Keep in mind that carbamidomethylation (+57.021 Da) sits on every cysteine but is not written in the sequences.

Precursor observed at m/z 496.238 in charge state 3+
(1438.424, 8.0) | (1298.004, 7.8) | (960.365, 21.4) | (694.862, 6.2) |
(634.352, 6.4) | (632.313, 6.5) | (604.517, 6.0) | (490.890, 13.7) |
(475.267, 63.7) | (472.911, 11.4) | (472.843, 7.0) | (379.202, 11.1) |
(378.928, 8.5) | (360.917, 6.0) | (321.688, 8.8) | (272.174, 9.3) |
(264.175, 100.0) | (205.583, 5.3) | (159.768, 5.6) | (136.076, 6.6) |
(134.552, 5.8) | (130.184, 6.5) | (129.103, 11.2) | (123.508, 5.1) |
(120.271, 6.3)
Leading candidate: RNNTEDDDVRPR
Posterior probability: 0.90
Runners-up: n/a
Formula: C57H95N23O24 | Matched intensity: 43% | Bond coverage: 4 of 11 | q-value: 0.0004 | Order not fixed by the main ion series: R1-D6, V9-R10, P11-R12
Peaks accounted for: 272.17 -> y(2) | 264.18 -> y(4) 2+ | 321.69 -> y(5) 2+ | 379.20 -> y(6) 2+ | 960.37 -> b(8)

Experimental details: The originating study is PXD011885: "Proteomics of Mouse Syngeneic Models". Taxon: Mus musculus. Sample conditions: strain: F9; tumor type: teratocarcinoma; extract: membrane-enriched fraction. The digestion used trypsin. Instrument: Q Exactive, HCD.